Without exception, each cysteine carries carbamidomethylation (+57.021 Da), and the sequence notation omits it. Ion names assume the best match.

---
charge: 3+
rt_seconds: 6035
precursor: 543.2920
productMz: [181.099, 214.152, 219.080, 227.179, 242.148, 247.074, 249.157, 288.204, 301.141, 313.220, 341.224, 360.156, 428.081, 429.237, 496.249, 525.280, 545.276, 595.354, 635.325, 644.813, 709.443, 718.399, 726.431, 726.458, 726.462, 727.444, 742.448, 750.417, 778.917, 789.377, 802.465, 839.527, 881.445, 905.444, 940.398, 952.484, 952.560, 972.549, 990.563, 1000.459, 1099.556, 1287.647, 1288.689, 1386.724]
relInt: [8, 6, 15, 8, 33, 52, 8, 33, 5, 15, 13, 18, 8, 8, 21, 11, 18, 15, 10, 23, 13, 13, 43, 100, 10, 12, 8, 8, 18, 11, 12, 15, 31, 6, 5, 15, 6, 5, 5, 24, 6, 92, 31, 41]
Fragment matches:
| m/z | ion |
|---|---|
| 214.152 | a3 |
| 242.148 | b3 |
| 288.204 | y2 |
| 341.224 | b4 |
| 360.156 | int MLD |
| 545.276 | y9^2+ |
| 635.325 | y11-H2O^2+ |
| 718.399 | y6 |
| 750.417 | y13^2+ |
| 778.917 | y14^2+ |
| 881.445 | y7 |
| 952.484 | y8 |
| 1287.647 | y11 |
| 1386.724 | y12 |
Call: AGLVPTHAYAMLDIR (99%)
Calculated mass: 1626.8552 Da | Precursor mass error: -0.6 ppm | Explained intensity: 41% | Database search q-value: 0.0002 | Measured neutral mass: 1626.854 Da

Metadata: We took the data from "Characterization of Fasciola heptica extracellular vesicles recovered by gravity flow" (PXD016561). Derived from Fasciola hepatica. The sample: material: extracellular vesicles from excretory-secretory products; time: adult stage, 5 h culture; extract: gravity flow dialysis isolation. Digestion was done with trypsin.